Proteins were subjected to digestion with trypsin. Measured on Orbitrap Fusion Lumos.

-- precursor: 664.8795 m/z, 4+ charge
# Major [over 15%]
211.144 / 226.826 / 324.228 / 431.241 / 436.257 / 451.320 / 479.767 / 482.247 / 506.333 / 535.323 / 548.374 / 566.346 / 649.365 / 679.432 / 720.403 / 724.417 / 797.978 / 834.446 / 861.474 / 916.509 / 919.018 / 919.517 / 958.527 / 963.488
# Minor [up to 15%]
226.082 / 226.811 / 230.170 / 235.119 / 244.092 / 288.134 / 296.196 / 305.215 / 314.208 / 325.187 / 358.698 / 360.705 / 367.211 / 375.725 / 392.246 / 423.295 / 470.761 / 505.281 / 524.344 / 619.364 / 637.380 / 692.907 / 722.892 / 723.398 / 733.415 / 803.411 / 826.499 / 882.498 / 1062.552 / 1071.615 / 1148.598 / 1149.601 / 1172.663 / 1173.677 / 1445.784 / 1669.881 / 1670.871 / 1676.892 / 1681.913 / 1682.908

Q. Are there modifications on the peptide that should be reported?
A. Yes. To report: a TMTpro tag on the N-terminus and a TMTpro tag on K19.

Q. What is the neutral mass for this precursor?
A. 2655.489 Da, the result of (m/z minus 1.00728) times 4.

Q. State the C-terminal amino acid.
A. K (lysine).

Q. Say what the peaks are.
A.
ion	m/z
y1 +K(+304.21)	451.32
y3 +GE	637.38
y4 +S	724.42
y5 +H	861.47
y5++	431.24
y6 +P	958.53
y6++	479.77
y7 +I	1071.62
y8 +T	1172.66
y10++ +IV	692.91
y12++ +PL	797.98
b1 +(+304.21)-M	436.26
b2 +V	535.32
b3 +N	649.37
b4 +A	720.40
b5 +N	834.45
b6 +E	963.49
b7 +V	1062.55
y6-H2O++	470.76
int PL	211.14
int NE-H2O	226.08
int PH	235.12
int NE	244.09
int IVT-H2O	296.20
int IVT	314.21
int PLI	324.23
int VPLI	423.30
int PLIVT	524.34
tag ion	305.22

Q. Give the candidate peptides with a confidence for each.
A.
  (+304.21)-MVNANEVPLIVTIPHSGEK(+304.21) - near certain, 99%

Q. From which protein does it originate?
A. Putative formiminoglutamase (Bd1603, Q6MMM4), residues 15 to 33.

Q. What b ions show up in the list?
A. b1, b2, b3, b4, b5, b6 and b7.

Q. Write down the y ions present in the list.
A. y1, y3, y4, y5, y6, y7, y8, y10 and y12.

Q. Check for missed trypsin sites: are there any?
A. No, none.